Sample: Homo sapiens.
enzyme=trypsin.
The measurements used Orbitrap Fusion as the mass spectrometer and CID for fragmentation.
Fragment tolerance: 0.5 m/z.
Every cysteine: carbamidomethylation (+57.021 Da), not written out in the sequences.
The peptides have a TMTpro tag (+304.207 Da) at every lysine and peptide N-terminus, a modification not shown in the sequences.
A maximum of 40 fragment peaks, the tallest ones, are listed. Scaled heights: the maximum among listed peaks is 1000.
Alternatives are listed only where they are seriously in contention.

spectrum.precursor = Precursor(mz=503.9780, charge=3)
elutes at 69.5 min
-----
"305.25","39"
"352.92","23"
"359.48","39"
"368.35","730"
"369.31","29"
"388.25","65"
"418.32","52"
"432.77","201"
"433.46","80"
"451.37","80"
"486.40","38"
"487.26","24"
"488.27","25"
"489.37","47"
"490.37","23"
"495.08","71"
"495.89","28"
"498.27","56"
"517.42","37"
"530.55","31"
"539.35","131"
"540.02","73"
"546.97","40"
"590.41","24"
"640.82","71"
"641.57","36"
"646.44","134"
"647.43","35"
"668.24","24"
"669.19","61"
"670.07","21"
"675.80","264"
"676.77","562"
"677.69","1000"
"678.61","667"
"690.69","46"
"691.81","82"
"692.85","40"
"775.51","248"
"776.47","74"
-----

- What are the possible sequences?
  #1 IVEEQRK (almost certain, 98%)

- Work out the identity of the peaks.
  368.35: y3²⁺
418.32: b1
432.77: y4²⁺
451.37: y1
489.37: a2
517.42: b2
546.97: y6²⁺
646.44: b3
647.43: b3 13C
775.51: b4
776.47: b4 13C